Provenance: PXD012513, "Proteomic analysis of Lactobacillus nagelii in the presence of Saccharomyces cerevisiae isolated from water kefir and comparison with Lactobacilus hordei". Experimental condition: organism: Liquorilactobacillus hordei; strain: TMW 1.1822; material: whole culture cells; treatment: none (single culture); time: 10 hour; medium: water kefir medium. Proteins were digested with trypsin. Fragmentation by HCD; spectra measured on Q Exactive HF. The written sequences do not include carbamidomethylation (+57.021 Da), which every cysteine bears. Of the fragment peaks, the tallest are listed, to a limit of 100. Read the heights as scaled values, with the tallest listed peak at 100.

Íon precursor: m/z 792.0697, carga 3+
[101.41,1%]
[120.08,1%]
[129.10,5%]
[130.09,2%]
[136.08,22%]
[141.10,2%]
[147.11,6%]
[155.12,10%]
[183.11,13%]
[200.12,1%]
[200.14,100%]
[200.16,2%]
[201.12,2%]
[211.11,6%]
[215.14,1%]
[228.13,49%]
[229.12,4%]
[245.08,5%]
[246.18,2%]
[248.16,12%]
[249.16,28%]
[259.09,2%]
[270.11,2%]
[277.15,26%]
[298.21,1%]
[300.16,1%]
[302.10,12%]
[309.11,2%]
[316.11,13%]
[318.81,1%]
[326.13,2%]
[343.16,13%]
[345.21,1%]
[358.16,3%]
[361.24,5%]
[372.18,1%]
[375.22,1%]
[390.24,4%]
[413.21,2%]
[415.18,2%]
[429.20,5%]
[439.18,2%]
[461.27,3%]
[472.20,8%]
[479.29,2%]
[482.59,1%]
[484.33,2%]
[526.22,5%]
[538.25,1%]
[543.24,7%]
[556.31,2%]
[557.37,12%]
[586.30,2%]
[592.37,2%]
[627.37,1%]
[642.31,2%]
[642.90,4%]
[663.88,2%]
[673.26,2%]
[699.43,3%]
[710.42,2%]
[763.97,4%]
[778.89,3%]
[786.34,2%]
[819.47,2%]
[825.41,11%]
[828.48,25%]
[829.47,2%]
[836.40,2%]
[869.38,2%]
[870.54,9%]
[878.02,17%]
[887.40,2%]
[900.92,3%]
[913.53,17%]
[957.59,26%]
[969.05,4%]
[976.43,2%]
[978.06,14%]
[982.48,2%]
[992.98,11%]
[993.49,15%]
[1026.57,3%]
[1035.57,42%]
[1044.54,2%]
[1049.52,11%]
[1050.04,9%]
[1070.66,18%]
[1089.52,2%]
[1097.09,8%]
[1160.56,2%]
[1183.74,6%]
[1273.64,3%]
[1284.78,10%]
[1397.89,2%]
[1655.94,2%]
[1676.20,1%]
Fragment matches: 147.11 y1 +K; 246.18 y2 +V; 556.31 y4 +FY; 825.41 y7 +PGD; 413.21 y7++; 778.89 y13++; 836.40 y14++ +D; 900.92 y15++ +E; 992.98 y17++ +AI; 1049.52 y18++ +I; 277.15 b2 +YL; 390.24 b3 +I; 461.27 b4 +A; 129.10 y1-H2O; 130.09 y1-NH3; 249.16 a2; 120.08 F immonium; 136.08 Y immonium; 993.49 y17++ isotope
Sequences that fit:
1. YLIAIEDERFDALPGDFYVK, confident, 99%
Chemical formula: C112H164N24O33
Calculated mass: 2373.1893 Da
Mass error: -0.8 ppm
Bond coverage: 10 of 19
Source protein: Helix-turn-helix domain-containing protein (BSQ49_03355, A0A3S6QN10)
Taxon: Liquorilactobacillus hordei
Order not shown by the fragments: Y1-L2, E8-L13, P14-D16, F17-Y18